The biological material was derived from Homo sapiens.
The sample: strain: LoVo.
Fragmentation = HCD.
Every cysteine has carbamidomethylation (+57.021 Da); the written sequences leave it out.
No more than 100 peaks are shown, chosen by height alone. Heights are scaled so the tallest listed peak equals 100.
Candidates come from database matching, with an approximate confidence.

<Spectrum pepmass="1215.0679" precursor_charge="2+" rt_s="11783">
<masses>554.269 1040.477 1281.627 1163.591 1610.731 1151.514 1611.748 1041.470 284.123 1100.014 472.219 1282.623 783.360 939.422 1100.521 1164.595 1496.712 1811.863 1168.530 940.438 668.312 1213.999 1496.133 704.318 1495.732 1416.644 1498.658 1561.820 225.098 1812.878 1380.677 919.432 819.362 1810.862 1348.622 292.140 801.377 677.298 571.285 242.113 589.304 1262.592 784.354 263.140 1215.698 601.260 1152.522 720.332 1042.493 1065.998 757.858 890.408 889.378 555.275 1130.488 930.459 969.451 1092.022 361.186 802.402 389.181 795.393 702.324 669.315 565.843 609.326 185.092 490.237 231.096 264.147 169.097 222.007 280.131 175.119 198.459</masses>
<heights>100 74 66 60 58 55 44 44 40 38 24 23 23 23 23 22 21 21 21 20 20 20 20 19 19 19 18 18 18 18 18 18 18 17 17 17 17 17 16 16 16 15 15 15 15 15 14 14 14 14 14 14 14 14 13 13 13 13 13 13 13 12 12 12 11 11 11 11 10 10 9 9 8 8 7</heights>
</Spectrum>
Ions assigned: 185.092: internal PS | 231.096: b2+ | 242.113: internal PSG | 263.140: y2+ | 292.140: internal PGH | 389.181: internal PSGF | 554.269: y5+ | 555.275: y5+ isotope | 601.260: b6-H2O+ | 668.312: y6+ | 669.315: y6+ isotope | 720.332: b7+ | 801.377: b8-H2O+ | 939.422: y9+ | 1040.477: y10+ | 1042.493: y20-H2O++ | 1100.014: y21++ | 1100.521: y21++ isotope | 1130.488: b11-H2O+ | 1151.514: y11-NH3+ | 1152.522: y11-NH3+ isotope | 1168.530: y11+ | 1281.627: y12+ | 1282.623: y12+ isotope | 1380.677: y13+ | 1495.732: y14+ | 1610.731: y15+ | 1611.748: y15+ isotope | 1810.862: y17+ | 1811.863: y17+ isotope | 1812.878: y17+ 2nd isotope
Top hit: ETPSGFTVDDVIQTGVDNPGHPF
Match confidence: 0.99
Precursor error: +1.2 ppm; Explained intensity: 52%; Cleavages seen: 13 of 22; Organism: Homo sapiens; Measured neutral mass: 2428.121 Da